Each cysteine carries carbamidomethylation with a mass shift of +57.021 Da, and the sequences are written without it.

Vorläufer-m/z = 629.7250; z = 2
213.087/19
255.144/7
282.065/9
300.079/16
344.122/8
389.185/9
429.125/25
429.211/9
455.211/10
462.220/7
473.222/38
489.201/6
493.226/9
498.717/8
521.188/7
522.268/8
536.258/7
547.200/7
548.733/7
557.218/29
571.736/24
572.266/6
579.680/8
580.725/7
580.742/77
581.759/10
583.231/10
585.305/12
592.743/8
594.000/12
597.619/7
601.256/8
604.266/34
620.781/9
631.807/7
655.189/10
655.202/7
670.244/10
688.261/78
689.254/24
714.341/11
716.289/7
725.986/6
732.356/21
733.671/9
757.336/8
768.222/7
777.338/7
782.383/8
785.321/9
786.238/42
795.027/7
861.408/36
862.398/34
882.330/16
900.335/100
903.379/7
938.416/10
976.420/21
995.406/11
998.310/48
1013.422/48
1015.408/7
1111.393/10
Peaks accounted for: b8-H3PO4 (900.34); b6-H3PO4 (688.26); precursor-H3PO4²⁺ (580.74); b8 (998.31); b9-H3PO4 (1013.42); b6 (786.24); y4 (473.22); y7 (861.41); y5 (604.27); b5-H3PO4 (557.22); b4-H3PO4 (429.13); y6 (732.36); y8 (976.42); internal PD (213.09); b3-H3PO4 (300.08); y6-H2O (714.34); b9 (1111.39); y4-H2O (455.21); internal EKM (389.19); b7-H3PO4 (785.32); b6-H2O (768.22); b9-H2O²⁺ (547.20); b5 (655.20)
Interpretation: S(ph)DDEKMPDLE
Posterior probability: 0.99
PTMs: phosphorylation on S1; Monoisotopic mass: 1257.4472 Da; Error: -9.3 ppm; Intensity explained: 64%; Backbone bonds with an ion: 7 of 9; Protein match: Prostaglandin E synthase 3 (PTGES3, Q15185); Precursor neutral mass: 1257.435 Da; Order not shown by the fragments: S1-D2, P7-D8

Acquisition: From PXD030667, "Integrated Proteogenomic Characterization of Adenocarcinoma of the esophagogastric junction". Species: Homo sapiens. Proteogenomic study of adenocarcinoma of the esophagogastric junction (AEG), profiling the proteome and phosphoproteome of tumor tissues and paired normal adjacent tissues from 103 untreated patients. Tumor versus normal differences and proteomic subtypes of tumors were examined. enzyme=trypsin. MS/MS acquired on autoflex.